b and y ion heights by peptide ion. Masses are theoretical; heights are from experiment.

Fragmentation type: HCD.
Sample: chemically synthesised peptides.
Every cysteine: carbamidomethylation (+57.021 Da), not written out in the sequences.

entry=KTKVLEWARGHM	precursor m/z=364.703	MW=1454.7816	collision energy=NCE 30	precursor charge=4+
# mz,height,annotation
150.058,999,y1
229.160,19,b4^2
230.150,666,b2
250.624,37,y4^2
285.702,19,b5^2
286.142,111,y5^2
287.117,74,y2
296.138,19,y7^3
333.832,74,y8^3
344.139,92,y3
358.245,111,b3
379.182,888,y6^2
409.554,167,y10^3
436.251,55,b11^3
443.236,648,y11^3
443.703,795,y7^2
457.313,19,b4
500.240,869,y4
549.779,611,y9^2
571.277,222,y5
585.343,19,b10^2
613.827,55,y10^2
757.356,296,y6
886.399,203,y7

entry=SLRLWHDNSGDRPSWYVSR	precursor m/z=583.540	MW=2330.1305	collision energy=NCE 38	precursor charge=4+
# mz,height,annotation
175.119,322,y1
201.123,97,b2
262.151,107,y2
357.224,311,b3
361.219,172,y3
397.227,258,b6^2
447.727,43,y7^2
454.741,376,b7^2
470.309,236,b4
479.904,32,b12^3
511.762,97,b8^2
512.255,32,b13^3
524.283,236,y4
525.778,440,y8^2
541.266,32,b14^3
555.278,54,b9^2
559.257,183,y14^3
583.291,140,y9^2
583.789,408,b10^2
603.292,43,b15^3
611.802,226,y10^2
621.284,21,y15^3
641.302,43,b11^2
655.318,473,y11^2
656.388,559,b5
710.362,140,y5
711.012,54,y17^3
712.339,999,y12^2
748.707,21,y18^3
769.853,978,y13^2
793.447,97,b6
797.394,107,y6
811.395,43,b14^2
838.382,172,y14^2
894.447,398,y7
904.435,43,b15^2
908.474,54,b7
931.422,32,y15^2
1281.597,32,b11

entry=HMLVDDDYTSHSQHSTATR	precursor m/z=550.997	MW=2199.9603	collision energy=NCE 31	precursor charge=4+
# mz,height,annotation
175.119,150,y1
269.107,719,b2
276.167,90,y2
336.675,90,y6^2
342.169,100,y9^3
347.204,210,y3
371.179,80,y10^3
382.191,350,b3
404.862,120,y11^3
444.220,180,y8^2
448.251,410,y4
459.216,90,y12^3
481.259,320,b4
497.559,60,y13^3
512.750,529,y9^2
535.283,629,y5
535.901,60,y14^3
545.729,60,b9^2
556.266,669,y10^2
574.243,60,y15^3
585.246,70,b15^3
596.286,330,b5
606.789,859,y11^2
657.775,40,b11^2
672.342,260,y6
688.321,350,y12^2
701.291,50,b12^2
711.313,340,b6
745.835,160,y13^2
765.320,140,b13^2
800.401,160,y7
803.348,130,y14^2
826.340,999,b7
833.849,40,b14^2
860.862,430,y15^2
887.433,400,y8
910.396,240,y16^2
989.403,150,b8
1024.492,60,y9
1111.524,70,y10

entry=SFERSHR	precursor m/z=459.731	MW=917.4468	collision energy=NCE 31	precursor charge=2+
# mz,height,annotation
175.119,999,y1
235.108,156,b2
278.159,250,y4^2
312.178,94,y2
342.680,31,y5^2
372.675,31,b6^2
399.210,156,y3
520.251,62,b4
607.283,94,b5
744.342,500,b6

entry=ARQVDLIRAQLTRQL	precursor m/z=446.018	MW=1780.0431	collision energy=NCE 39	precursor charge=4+
# mz,height,annotation
132.102,190,y1
178.606,60,b3^2
228.146,729,b2
260.160,30,y2
285.653,30,b5^2
329.202,20,y8^3
356.204,949,b3
416.262,150,y3
455.272,250,b4
476.788,140,b8^2
493.299,629,y8^2
507.971,30,b13^3
512.307,80,b9^2
517.309,500,y4
549.841,999,y9^2
570.299,819,b5
576.336,140,b10^2
606.383,679,y10^2
630.393,150,y5
663.896,380,y11^2
683.383,110,b6
758.452,80,y6
829.489,220,y7

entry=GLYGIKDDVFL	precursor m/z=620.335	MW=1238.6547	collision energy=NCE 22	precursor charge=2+
# mz,height,annotation
132.102,260,y1
171.113,60,b2
279.170,749,y2
334.176,60,b3
391.198,70,b4
481.253,40,b9^2
504.282,70,b5
535.282,170,y9^2
554.787,70,b10^2
632.377,10,b6
736.388,130,y6
747.404,10,b7
849.472,40,y7
862.430,70,b8
906.493,190,y8
961.499,999,b9
1069.556,100,y9
1108.567,240,b10

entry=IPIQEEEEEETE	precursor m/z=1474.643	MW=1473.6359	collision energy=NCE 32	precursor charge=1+
# mz,height,annotation
148.060,70,y1
211.144,999,b2
249.108,130,y2
324.228,260,b3
378.151,20,y3
452.287,869,b4
507.193,10,y4
581.329,789,b5
710.372,679,b6
839.415,579,b7
894.321,10,y7
968.457,440,b8
1097.500,280,b9
1226.542,180,b10
1327.590,30,b11
1361.559,30,y11

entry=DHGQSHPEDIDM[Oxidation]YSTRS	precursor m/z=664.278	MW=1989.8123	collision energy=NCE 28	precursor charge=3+
# mz,height,annotation
106.050,20,y1
253.093,737,b2
262.151,20,y2
310.115,50,b3
331.636,121,b6^2
363.199,40,y3
380.162,20,b7^2
380.668,20,y6^2
438.173,71,b4
444.683,212,b8^2
450.231,141,y4
502.197,343,b9^2
525.205,71,b5
558.739,141,b10^2
613.294,172,y5
616.252,272,b11^2
616.759,111,y10^2
662.264,404,b6
665.285,999,y11^2
689.770,111,b12^2
733.814,30,y12^2
760.329,141,y6
771.302,10,b13^2
777.330,40,y13^2
841.360,40,y14^2
869.870,747,y15^2
875.356,182,y7
988.440,71,y8
1003.386,20,b9
1103.467,91,y9
1232.510,30,y10
1329.563,61,y11

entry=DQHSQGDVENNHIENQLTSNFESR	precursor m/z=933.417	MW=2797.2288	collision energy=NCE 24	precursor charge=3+
# mz,height,annotation
175.119,83,y1
244.093,166,b2
262.151,416,y2
381.152,916,b3
468.184,500,b4
596.242,333,b5
652.305,166,y5
653.264,83,b6
681.277,916,b12^2
737.819,832,b13^2
739.337,416,y6
768.291,333,b7
787.882,250,y13^2
802.340,583,b14^2
840.385,749,y7
844.903,166,y14^2
859.362,333,b15^2
867.359,166,b8
901.924,333,y15^2
923.391,666,b16^2
953.469,500,y8
966.446,333,y16^2
979.933,500,b17^2
996.402,166,b9
1015.980,500,y17^2
1030.457,166,b18^2
1073.493,83,y18^2
1073.973,166,b19^2
1081.527,166,y9
1102.004,666,y19^2
1166.033,333,y20^2
1195.570,333,y10
1209.549,999,y21^2
1224.488,166,b11
1269.050,166,b22^2
1278.079,250,y22^2
1324.613,666,y11
1437.697,250,y12